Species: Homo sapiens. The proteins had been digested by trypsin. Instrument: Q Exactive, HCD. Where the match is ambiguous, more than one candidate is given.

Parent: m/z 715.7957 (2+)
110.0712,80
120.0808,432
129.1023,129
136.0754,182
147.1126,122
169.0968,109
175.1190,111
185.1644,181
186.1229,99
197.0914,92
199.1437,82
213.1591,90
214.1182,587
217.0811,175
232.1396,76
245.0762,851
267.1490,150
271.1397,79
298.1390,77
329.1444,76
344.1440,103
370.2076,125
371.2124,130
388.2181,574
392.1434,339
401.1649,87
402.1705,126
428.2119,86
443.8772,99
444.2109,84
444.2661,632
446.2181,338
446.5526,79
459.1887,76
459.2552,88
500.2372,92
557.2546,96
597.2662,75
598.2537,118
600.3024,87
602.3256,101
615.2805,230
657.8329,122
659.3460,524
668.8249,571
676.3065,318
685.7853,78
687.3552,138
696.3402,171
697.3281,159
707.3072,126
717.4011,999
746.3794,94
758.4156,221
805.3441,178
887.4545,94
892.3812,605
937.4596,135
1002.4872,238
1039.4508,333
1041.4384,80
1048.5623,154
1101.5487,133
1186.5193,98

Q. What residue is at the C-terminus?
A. Lysine (K)

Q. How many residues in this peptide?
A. 13 amino acid residues.

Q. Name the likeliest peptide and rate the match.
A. DEFFSEGC[Carbamidomethyl]APGSK
Posterior probability: 99%

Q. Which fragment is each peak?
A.
mz,ion
245.0762,b2+
892.3812,y9+
388.2181,y4+
120.0808,F immonium
392.1434,b3+
1039.4508,y10+
676.3065,y7+
805.3441,y8+
217.0811,a2+
129.1023,y1-H2O+
370.2076,y4-H2O+
147.1126,y1+
1186.5193,y11+
459.2552,y5+

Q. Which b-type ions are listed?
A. b2 and b3.

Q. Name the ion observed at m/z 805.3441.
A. m/z 805.3441, ion y8+, the last 8 residues (EGCAPGSK), charge 1+.

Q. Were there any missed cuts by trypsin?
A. None.